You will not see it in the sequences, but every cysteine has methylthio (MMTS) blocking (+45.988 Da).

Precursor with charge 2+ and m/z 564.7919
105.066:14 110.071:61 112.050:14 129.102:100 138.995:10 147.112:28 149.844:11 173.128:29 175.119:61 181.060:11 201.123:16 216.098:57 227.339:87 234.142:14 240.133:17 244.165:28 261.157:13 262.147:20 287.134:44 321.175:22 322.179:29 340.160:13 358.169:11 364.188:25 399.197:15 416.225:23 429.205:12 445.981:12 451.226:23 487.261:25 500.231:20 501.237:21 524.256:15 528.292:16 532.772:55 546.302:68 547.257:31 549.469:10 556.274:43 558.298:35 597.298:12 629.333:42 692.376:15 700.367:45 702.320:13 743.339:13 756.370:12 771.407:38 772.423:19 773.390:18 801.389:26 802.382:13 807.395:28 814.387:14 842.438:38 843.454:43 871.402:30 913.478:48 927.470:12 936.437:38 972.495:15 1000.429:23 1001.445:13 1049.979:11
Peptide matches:
- SQAAAAAAAPGSR, high, 99%
Mods: none
Molecular formula: C45H77N17O17
Calculated monoisotopic mass: 1127.5683 Da
Intensity explained: 36%
Neutral mass: 1127.569 Da
Order not fixed by the main ion series: S1-Q2, P10-G11
Labelled peaks: y1 (175.119) | y2 (262.147) | y4 (416.225) | y5 (487.261) | y6 (558.298) | y7 (629.333) | y8 (700.367) | y9 (771.407) | y10 (842.438) | y11 (913.478) | b2 (216.098) | b3 (287.134) | b4 (358.169) | b5 (429.205) | y4-NH3 (399.197) | b4-H2O (340.160) | b12-H2O (936.437) | precursor-NH3++ (556.274) | internal AAP (240.133)

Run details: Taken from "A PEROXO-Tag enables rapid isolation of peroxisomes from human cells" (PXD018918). Sample: Homo sapiens. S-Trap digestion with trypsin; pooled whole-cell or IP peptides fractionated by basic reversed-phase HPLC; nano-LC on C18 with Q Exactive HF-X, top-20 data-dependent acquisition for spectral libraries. Sample conditions: strain: HEK293T; material: whole-cell lysate; extract: none (whole-cell digest); pool: Control-PEROXO and HA-PEROXO cells combined, high pH fractionated. The peptides result from digestion with trypsin. The mass spectrometer used for acquisition was Q Exactive HF-X.